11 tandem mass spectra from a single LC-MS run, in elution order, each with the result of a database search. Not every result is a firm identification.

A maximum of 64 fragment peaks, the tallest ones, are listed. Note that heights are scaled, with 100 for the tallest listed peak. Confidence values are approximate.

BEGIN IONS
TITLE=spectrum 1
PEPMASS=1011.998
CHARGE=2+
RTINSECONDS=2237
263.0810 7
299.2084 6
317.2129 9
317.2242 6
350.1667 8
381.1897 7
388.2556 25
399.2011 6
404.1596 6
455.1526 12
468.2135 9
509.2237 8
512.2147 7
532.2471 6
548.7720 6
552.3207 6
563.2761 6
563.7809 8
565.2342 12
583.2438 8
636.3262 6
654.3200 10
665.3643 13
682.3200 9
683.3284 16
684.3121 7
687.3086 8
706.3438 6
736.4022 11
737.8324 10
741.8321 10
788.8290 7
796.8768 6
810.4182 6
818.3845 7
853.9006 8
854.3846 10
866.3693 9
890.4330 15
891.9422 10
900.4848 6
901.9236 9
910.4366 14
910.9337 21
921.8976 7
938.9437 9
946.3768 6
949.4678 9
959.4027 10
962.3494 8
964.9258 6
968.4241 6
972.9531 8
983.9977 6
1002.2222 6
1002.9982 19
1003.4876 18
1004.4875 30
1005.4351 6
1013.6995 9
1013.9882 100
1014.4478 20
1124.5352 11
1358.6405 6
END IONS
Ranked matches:
* KDH[Oxidation]ADVSNQLYANYAIGK (tentative)
Measured neutral mass: 2021.981 Da
Marked peaks: y_4 388.2556 | b_16 2+ isotope 910.9337 | p-H2O 2+ 1002.9982 | p-NH3 2+ 1003.4876 | y_16 2+ 890.4330 | b_16 2+ 910.4366 | y_6 665.3643 | b_5-H2O 565.2342 | int. DH[Oxidation]AD 455.1526 | y_7 736.4022 | b_10 1124.5352 | a_6 654.3200 | b_17 2+ 938.9437 | b_4 468.2135 | b_16-NH3 2+ 901.9236 | y_3 317.2129 | b_6 682.3200 | b_8-NH3 866.3693 | b_5 583.2438 | b_15 2+ 853.9006 | b_14 2+ 818.3845 | int. YANY 512.2147 | y_3-H2O 299.2084 | b_12 1358.6405

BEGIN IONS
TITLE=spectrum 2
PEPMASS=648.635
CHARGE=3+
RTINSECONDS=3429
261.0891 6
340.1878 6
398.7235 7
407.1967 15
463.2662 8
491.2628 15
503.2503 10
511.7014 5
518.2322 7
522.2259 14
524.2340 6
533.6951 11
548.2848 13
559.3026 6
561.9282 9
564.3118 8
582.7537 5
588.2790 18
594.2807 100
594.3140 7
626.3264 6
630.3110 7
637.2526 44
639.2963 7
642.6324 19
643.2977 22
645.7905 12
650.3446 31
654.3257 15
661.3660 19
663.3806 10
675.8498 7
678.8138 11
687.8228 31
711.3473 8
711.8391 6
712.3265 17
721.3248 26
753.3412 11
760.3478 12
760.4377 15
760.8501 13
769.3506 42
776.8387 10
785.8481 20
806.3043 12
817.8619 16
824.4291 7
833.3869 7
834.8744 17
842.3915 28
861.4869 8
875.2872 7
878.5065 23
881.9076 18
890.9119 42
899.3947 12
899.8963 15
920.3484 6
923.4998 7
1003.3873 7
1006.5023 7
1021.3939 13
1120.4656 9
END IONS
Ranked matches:
* YPIEHGLVTN[Ammonia-loss]WEDMEK (tentative)
Measured neutral mass: 1942.883 Da
Marked peaks: y_15 3+ 594.2807 | y_15 2+ 890.9119 | b_13 2+ 769.3506 | y_14 2+ 842.3915 | y_12 2+ 721.3248 | y_13 2+ 785.8481 | p-H2O 3+ 642.6324 | y_15-H2O 2+ 881.9076 | b_14 2+ 834.8744 | y_12-H2O 2+ 712.3265 | y_3 407.1967 | b_15 2+ isotope 899.8963 | y_4 522.2259 | b_13-H2O 2+ isotope 760.8501 | b_15 2+ 899.3947 | b_13-H2O 2+ 760.3478 | b_4 503.2503 | y_13-H2O 2+ 776.8387 | y_14 3+ 561.9282 | y_14-H2O 2+ 833.3869 | y_13 3+ 524.2340 | b_12 2+ 711.8391 | int. PIE 340.1878

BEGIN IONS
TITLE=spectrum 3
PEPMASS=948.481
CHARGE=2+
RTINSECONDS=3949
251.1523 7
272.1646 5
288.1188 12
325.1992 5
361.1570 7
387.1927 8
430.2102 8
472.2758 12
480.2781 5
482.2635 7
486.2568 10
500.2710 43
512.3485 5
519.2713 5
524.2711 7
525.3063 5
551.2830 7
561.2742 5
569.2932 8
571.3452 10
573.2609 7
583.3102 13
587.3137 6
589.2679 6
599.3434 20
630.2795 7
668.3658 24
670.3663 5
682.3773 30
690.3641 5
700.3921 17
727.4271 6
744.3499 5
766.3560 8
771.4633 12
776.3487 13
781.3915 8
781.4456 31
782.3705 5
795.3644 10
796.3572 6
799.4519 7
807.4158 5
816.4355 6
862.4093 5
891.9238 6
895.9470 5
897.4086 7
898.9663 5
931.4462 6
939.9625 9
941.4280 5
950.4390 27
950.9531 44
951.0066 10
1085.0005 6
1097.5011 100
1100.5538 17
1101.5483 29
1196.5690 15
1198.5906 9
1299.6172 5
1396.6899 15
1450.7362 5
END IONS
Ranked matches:
* ISEAVVTVPAYFNDSQR (fair)
Measured neutral mass: 1894.947 Da
Marked peaks: y_9 1097.5011 | b_5 500.2710 | b_8-H2O 781.4456 | b_7-H2O 682.3773 | b_6 599.3434 | b_7 700.3921 | y_12 1396.6899 | y_10 1196.5690 | a_8 771.4633 | a_5 472.2758 | int. SEA 288.1188 | a_6 571.3452 | p-NH3 2+ 939.9625 | y_6 766.3560 | b_5-H2O 482.2635 | b_8 799.4519 | y_16 2+ 891.9238

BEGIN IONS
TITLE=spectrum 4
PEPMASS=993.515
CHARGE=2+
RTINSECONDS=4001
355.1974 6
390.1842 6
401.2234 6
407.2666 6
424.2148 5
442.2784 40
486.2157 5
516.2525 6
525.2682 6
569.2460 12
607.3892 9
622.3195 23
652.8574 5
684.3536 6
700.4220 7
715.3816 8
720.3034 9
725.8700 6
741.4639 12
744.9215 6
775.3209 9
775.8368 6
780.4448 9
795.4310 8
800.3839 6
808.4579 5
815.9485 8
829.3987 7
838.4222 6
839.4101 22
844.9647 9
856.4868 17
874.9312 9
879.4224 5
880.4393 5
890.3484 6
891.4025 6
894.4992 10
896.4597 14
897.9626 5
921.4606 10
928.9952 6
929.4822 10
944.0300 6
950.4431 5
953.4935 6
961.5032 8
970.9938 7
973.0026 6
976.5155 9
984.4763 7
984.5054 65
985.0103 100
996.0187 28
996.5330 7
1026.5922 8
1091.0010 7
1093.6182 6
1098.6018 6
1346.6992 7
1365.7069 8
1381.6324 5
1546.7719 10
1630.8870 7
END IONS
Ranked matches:
* EPMQTGMK[Carbamidomethyl]AVDSLVPIGR (speculative)
Measured neutral mass: 1985.015 Da
Marked peaks: p-NH3 2+ 985.0103 | p-H2O 2+ 984.5054 | y_4 442.2784 | y_8 856.4868 | b_5-H2O 569.2460 | y_7 741.4639 | b_7 775.3209 | y_10 1026.5922 | y_17 2+ 928.9952

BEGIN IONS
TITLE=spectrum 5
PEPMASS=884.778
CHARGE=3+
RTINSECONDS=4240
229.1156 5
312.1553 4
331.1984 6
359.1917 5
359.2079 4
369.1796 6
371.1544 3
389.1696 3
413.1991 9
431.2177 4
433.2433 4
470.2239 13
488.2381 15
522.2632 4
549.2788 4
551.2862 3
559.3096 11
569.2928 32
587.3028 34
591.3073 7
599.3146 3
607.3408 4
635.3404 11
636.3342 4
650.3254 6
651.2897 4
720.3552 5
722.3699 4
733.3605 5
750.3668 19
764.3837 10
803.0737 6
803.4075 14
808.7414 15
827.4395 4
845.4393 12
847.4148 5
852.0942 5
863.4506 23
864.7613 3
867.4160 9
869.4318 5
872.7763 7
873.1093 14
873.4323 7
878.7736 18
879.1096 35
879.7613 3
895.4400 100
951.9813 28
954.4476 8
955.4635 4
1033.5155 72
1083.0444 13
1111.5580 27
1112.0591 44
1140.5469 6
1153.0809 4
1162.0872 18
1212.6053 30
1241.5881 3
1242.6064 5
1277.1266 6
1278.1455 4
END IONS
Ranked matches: no reliable match
Measured neutral mass: 2651.312 Da

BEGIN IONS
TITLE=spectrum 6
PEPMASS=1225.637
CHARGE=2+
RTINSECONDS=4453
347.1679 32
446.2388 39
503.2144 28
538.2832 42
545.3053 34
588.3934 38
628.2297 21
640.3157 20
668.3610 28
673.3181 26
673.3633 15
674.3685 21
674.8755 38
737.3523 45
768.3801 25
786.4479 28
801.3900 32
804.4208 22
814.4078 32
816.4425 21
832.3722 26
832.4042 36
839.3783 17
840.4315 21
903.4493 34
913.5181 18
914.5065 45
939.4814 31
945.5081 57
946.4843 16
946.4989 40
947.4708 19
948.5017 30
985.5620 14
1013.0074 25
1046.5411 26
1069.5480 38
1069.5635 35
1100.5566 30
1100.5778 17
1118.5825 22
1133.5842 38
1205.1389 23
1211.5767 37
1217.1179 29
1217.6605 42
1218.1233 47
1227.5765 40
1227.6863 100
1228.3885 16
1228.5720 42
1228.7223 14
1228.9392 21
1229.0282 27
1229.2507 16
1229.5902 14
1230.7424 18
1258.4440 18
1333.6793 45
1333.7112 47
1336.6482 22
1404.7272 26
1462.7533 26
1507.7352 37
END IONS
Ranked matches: none found
Measured neutral mass: 2449.259 Da

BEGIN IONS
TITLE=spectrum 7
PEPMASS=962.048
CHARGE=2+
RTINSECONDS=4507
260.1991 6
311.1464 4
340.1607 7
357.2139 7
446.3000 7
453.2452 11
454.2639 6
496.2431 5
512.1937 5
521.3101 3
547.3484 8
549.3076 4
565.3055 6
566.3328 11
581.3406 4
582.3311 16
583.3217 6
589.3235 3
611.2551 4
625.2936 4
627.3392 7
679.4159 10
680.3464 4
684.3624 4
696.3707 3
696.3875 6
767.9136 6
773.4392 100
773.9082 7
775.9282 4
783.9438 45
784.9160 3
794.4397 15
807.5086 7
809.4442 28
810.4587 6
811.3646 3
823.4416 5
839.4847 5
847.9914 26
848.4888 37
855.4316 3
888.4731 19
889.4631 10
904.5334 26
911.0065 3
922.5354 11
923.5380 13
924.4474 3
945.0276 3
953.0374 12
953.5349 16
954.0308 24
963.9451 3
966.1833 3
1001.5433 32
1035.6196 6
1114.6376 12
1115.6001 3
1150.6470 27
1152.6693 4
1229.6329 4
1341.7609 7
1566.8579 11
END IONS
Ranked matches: not identified
Measured neutral mass: 1922.081 Da

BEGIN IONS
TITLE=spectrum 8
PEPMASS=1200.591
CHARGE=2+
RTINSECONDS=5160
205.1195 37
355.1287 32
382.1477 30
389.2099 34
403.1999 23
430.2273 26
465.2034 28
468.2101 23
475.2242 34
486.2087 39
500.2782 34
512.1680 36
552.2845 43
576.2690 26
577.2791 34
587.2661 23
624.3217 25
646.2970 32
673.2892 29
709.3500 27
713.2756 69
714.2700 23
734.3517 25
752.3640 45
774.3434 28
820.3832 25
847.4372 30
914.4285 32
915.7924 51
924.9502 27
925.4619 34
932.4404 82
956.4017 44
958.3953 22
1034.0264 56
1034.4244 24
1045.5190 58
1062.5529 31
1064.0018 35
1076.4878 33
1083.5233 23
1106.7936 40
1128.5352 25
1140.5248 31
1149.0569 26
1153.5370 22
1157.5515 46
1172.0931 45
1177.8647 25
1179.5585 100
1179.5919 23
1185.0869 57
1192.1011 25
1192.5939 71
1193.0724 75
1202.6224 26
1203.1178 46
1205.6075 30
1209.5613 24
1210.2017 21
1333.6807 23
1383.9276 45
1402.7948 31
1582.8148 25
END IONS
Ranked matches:
* TMTLEDQIISANPVLEAYGNAK plus a sodium ion in place of a proton (+21.982 Da), site not determined (tentative)
Measured neutral mass: 2399.167 Da
Marked peaks: b_8 932.4404 | b_9 1045.5190 | y_19 2+ 1034.0264 | y_5 552.2845 | y_4 389.2099 | b_8-H2O 914.4285 | b_6-H2O 673.2892 | y_7 774.3434 | b_5 576.2690 | y_10 1083.5233 | y_11-H2O 1179.5919

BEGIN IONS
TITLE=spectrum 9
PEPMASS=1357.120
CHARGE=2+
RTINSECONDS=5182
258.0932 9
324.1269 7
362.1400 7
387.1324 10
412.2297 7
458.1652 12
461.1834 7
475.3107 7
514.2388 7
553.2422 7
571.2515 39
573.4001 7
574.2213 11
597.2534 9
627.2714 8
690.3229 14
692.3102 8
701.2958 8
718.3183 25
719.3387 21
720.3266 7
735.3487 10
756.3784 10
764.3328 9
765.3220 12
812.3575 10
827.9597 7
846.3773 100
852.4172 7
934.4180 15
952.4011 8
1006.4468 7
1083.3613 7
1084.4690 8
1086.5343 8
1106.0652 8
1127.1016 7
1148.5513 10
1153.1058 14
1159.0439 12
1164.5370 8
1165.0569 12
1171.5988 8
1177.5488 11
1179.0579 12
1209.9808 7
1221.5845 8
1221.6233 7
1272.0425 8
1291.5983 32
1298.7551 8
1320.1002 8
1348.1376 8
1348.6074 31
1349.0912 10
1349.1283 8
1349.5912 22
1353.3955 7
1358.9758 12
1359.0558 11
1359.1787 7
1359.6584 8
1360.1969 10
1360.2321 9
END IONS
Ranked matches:
* C[Carbamidomethyl]PEALFQPSFLGMETAGIHETTYN (good)
Mods: carbamidomethylation on C1; Explained intensity: 44%; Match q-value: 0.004; Measured neutral mass: 2712.225 Da; Specificity: one end was not made by the enzyme; Order taken from the database: C1-P2, P8-F10, L11-A16, G17-I18, E20-T21, T22-N24
Marked peaks: b_7 846.3773 | b_5 571.2515 | p-NH3 2+ 1348.6074 | b_6 718.3183 | y_12-NH3 1349.5912 | y_8 934.4180 | a_6 690.3229 | b_21 2+ 1159.0439 | b_4 458.1652 | b_10 1177.5488 | b_3 387.1324 | y_6 764.3328 | b_2 258.0932 | y_5 627.2714 | p-H2O 2+ 1348.1376 | b_5-H2O 553.2422 | int. MET 362.1400

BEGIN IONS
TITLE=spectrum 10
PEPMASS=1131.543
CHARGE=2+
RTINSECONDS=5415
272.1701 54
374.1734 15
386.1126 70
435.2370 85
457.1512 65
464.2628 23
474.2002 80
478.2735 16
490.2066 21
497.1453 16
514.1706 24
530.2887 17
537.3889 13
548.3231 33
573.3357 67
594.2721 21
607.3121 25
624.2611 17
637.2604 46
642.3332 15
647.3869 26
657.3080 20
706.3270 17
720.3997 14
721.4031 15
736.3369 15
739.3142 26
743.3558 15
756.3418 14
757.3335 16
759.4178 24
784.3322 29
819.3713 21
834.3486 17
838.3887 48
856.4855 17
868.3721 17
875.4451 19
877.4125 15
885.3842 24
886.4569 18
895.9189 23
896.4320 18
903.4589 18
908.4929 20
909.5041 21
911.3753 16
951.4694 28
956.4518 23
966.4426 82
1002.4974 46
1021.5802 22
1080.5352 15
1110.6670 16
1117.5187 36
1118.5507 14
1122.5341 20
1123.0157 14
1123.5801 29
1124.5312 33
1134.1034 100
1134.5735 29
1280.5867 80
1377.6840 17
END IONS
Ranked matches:
* C[Carbamidomethyl]N[Ammonia-loss]QAGKPVIC[Carbamidomethyl]ATQMLESMIK (tentative)
* C[Carbamidomethyl]NQ[Ammonia-loss]AGKPVIC[Carbamidomethyl]ATQMLESMIK (speculative)
Measured neutral mass: 2261.071 Da
Marked peaks, assuming the first: b_3 386.1126 | b_4 457.1512 | b_8 838.3887 | b_9 951.4694 | b_7 739.3142 | y_5 607.3121 | b_5 514.1706 | b_15-H2O 2+ 819.3713 | p-H2O 2+ 1122.5341 | y_16 2+ 903.4589 | b_13 2+ 706.3270 | b_6-H2O 624.2611 | y_4 478.2735 | b_5-NH3 497.1453 | y_9 1080.5352 | int. MLE 374.1734 | y_6 720.3997 | p-NH3 2+ 1123.0157

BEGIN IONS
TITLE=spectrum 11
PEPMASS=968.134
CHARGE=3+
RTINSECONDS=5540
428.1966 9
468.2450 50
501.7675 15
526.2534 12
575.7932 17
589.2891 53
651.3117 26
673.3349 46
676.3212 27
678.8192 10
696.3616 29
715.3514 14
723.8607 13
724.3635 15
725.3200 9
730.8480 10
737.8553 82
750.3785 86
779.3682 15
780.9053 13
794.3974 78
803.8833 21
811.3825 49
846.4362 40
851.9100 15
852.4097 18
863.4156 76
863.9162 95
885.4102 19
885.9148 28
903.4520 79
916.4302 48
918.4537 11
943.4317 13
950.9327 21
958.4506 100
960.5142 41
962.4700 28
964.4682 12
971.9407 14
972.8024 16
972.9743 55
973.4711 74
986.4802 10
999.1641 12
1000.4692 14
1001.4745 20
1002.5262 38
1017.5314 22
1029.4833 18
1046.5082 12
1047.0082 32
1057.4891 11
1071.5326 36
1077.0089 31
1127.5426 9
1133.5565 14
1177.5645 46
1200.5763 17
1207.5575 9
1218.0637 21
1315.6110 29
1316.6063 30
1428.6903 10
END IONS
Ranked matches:
* MVLN[Ammonia-loss]GELDHLPEGAFYMVGGIEDVSAR (speculative)
Measured neutral mass: 2901.380 Da
Marked peaks: y_9 903.4520 | y_8 846.4362 | y_10 1002.5262 | b_16 2+ isotope 885.9148 | p-NH3 3+ 962.4700 | y_6 676.3212 | b_17 2+ 950.9327 | b_15 2+ 803.8833 | b_16 2+ 885.4102 | y_10 2+ 501.7675 | y_11 1133.5565 | b_18 2+ 1000.4692 | b_20 2+ 1057.4891

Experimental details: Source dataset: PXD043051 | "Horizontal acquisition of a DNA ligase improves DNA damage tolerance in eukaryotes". The sample was sourced from Adineta vaga. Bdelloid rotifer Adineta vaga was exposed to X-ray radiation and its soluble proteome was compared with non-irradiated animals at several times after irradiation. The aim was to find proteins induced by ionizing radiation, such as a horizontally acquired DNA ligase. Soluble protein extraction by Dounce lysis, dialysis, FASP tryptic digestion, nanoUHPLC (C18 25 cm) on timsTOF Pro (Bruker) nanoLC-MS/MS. Conditions of this sample: material: whole animal soluble protein extract. Digestion enzyme: trypsin. Spectrometer: timsTOF Pro.